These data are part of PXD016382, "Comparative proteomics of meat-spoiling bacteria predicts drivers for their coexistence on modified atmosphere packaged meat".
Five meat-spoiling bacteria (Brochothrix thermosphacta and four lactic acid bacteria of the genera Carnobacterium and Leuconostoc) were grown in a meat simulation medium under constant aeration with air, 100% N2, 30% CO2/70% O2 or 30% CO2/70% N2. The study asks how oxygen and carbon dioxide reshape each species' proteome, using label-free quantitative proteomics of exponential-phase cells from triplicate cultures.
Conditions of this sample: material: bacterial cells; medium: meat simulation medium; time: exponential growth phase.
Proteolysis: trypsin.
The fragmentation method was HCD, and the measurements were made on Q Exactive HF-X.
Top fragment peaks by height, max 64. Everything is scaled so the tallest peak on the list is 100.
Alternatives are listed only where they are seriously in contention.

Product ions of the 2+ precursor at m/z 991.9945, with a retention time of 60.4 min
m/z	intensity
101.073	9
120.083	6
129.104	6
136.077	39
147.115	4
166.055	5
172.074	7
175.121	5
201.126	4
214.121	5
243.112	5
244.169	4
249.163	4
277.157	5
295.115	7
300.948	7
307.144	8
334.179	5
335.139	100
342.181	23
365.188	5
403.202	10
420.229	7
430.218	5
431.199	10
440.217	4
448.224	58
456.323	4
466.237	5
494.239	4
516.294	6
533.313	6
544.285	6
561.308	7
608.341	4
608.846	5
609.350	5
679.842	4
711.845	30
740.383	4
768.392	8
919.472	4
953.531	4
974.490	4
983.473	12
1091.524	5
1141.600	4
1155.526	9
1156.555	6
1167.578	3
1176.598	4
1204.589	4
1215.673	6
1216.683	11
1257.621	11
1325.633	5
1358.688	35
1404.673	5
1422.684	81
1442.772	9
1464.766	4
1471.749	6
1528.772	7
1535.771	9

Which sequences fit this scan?
NGYIIPGLGDAGDRLFGTM(ox) (99%)

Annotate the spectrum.
120.083 imm. F, 136.077 imm. Y, 166.055 y(1), 172.074 b(2), 249.163 internal YI-CO, 277.157 internal YI, 307.144 a(3), 334.179 internal GYI, 335.139 b(3), 420.229 a(4), 430.218 b(4)-H2O, 431.199 b(4)-NH3, 440.217 internal PGLGD, 448.224 b(4), 533.313 a(5), 544.285 b(5)-NH3, 561.308 b(5), 679.842 y(14)-CH4SO 2+, 711.845 y(14) 2+, 740.383 y(6), 768.392 y(15) 2+, 919.472 y(9)-CH4SO, 983.473 y(9), 1091.524 y(11)-CH4SO, 1155.526 y(11), 1325.633 y(13), 1358.688 y(14)-CH4SO, 1404.673 y(14)-H2O, 1422.684 y(14), 1535.771 y(15)

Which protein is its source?
Uracil phosphoribosyltransferase (upp, A0AB35FYW6, Leuconostoc gelidum), residues 191 to 209 (not unique: other genes encoding it, 1).

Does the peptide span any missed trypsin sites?
Yes, 1; the enzyme did not cut after R14.

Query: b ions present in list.
b2, b3, b4 and b5.